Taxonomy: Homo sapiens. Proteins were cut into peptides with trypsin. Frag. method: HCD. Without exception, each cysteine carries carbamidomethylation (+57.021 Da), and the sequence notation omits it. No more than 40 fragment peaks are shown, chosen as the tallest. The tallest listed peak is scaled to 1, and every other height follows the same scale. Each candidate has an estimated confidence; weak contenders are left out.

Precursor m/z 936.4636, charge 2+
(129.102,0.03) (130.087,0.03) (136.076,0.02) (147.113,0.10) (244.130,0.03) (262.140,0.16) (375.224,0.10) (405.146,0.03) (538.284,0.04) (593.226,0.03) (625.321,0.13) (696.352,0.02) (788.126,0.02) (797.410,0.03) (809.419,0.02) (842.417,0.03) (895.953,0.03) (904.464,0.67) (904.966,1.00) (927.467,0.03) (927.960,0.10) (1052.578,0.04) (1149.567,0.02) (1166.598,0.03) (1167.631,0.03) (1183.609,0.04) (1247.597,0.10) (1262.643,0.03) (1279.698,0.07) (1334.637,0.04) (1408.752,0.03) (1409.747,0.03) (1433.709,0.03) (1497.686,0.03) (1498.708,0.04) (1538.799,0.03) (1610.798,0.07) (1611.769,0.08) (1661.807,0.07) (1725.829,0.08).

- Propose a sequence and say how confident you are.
  STM(+15.99)QELNSRLASYLDK [confident]

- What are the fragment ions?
  y1 +K	147.113
y2 +D	262.140
y3 +L	375.224
y4 +Y	538.284
y5 +S	625.321
y6 +A	696.352
y9 +SRL	1052.578
y10 +N	1166.598
y11 +L	1279.698
y12 +E	1408.752
y14++ +M(+15.99)Q	842.417
b5	593.226
b11	1247.597
b12 +S	1334.637
b13 +Y	1497.686
b14 +L	1610.798
b15 +D	1725.829
y1-H2O	129.102
y1-NH3	130.087
y2-H2O	244.130
y10-NH3	1149.567
b11-CH4SO	1183.609
b13-CH4SO	1433.709
b15-CH4SO	1661.807
p-CH4SO++	904.464
p-H2O++	927.467
p-NH3++	927.960
int M(+15.99)QE	405.146
immonium Y	136.076
p-CH4SO++ 13C	904.966
y12 13C	1409.747

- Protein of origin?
  Keratin, type I cytoskeletal 9 (KRT9, P35527), residues 155 to 170.

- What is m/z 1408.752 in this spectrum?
  m/z 1408.752: y12, the last 12 residues (ELNSRLASYLDK), charge 1+.

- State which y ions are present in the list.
  y1, y2, y3, y4, y5, y6, y9, y10, y11, y12 and y14.